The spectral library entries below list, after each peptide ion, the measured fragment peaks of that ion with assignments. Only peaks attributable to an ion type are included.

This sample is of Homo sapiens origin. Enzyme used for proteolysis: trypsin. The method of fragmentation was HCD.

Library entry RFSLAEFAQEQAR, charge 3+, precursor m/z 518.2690
704.374 [100] [b6] 120.081 [100] [imm(F)] 631.316 [66] [y5] 702.353 [42] [y6]
503.258 [41] [y4] 851.442 [34] [b7] 575.331 [30] [b5] 504.294 [18] [b4]
614.290 [17] [y5-NH3] 849.423 [17] [y7] 374.215 [14] [y3] 175.119 [12] [y1]
676.379 [11] [a6] 102.055 [11] [imm(E)] 307.156 [10] [y5-H2O++] 922.480 [10] [b8]
823.445 [8] [a7] 246.156 [7] [y2] 685.327 [7] [y6-NH3] 191.118 [6] [int FA-CO]
200.103 [6] [int AQ] 613.306 [5] [y5-H2O] 101.072 [5] [imm(Q)] 219.113 [5] [int FA]
426.224 [5] [b7++] 547.335 [5] [a5] 476.300 [4] [a4] 316.162 [3] [y5++]
978.458 [3] [y8]
Confidence: secure

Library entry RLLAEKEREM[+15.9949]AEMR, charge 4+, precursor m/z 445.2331
429.232 [100] [precursor-CH4SO++++] 429.483 [92] [precursor-CH4SO++++ iso1] 454.314 [74] [b4] 383.276 [74] [b3]
534.234 [73] [y8++] 306.160 [58] [y2] 502.236 [55] [y8-CH4SO++] 598.281 [53] [y9++]
566.281 [52] [y9-CH4SO++] 440.979 [43] [precursor-NH3++++] 583.356 [42] [b5] 270.193 [41] [b2]
440.730 [35] [precursor-H2O++++] 175.119 [29] [y1] 426.320 [27] [a4] 630.803 [26] [y10-CH4SO++]
555.366 [21] [a5] 662.805 [21] [y10++] 355.282 [20] [a3] 666.323 [19] [y11-CH4SO++]
698.323 [16] [y11++] 469.713 [16] [y7++] 506.240 [16] [y4] 399.191 [16] [y9+++]
435.203 [15] [y3]
Confidence: secure

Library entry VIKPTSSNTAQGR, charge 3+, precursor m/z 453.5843
185.165 [100] [a2] 431.236 [85] [y4] 360.199 [79] [y3] 573.797 [56] [y11++]
532.284 [51] [y5] 565.286 [40] [y11-NH3++] 564.792 [33] [y11-H2O++] 213.160 [30] [b2]
232.140 [24] [y2] 509.750 [23] [y10++] 500.744 [22] [y10-H2O++] 646.327 [22] [y6]
1018.493 [20] [y10] 501.235 [15] [y10-NH3++] 175.119 [15] [y1] 827.464 [13] [b8]
1001.470 [11] [y10-NH3] 343.172 [10] [y3-NH3] 226.155 [10] [int KP] 242.186 [9] [int IK]
199.108 [9] [int PT] 171.113 [8] [int PT-CO] 820.392 [8] [y8] 713.420 [8] [b7]
455.754 [7] [b9-H2O++] 555.788 [7] [b11-NH3++] 1000.481 [7] [y10-H2O] 921.439 [7] [y9]
628.317 [7] [y6-H2O] 629.301 [7] [y6-NH3] 487.216 [7] [int PTSSN] 802.380 [7] [y8-H2O]
903.430 [7] [y9-H2O] 803.367 [6] [y8-NH3]
Confidence: secure